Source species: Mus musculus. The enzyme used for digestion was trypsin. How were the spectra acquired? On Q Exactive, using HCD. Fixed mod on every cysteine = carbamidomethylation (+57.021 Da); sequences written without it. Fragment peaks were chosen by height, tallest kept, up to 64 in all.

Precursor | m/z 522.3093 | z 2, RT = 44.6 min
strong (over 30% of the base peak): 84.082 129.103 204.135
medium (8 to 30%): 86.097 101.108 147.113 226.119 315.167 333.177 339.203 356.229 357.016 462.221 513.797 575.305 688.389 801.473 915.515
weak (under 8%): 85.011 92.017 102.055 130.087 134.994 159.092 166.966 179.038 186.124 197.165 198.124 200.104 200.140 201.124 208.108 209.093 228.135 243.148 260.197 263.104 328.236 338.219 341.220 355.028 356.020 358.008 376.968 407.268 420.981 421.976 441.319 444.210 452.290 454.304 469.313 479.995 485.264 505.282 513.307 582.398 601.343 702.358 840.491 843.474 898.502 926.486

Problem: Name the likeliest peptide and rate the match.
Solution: KNIILEEGK (confidence 0.99)

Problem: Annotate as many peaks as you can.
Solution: 84.082 is immonium K-NH3, 129.103 is y1-H2O, 204.135 is y2, 688.389 is y6, 915.515 is y8, 575.305 is y5, 513.797 is precursor-NH3^2, 801.473 is y7, 147.113 is y1, 226.119 is b2-NH3, 86.097 is immonium L/I, 333.177 is y3, 462.221 is y4, 356.229 is b3, 315.167 is y3-H2O, 101.108 is a1, 339.203 is b3-NH3, 130.087 is y1-NH3, 186.124 is y2-H2O, 341.220 is internal NII, 228.135 is internal NI, 243.148 is b2, 469.313 is b4, 444.210 is y4-H2O, 338.219 is b3-H2O, 200.140 is internal NI-CO, 840.491 is b7, 452.290 is b4-NH3, 582.398 is b5, 454.304 is internal NIIL, 441.319 is a4, 485.264 is internal ILEE, 328.236 is a3, 513.307 is precursor-H2O^2, 102.055 is immonium E

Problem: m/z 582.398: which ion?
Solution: m/z 582.398 = b5; the first 5 residues (KNIIL), charge 1+.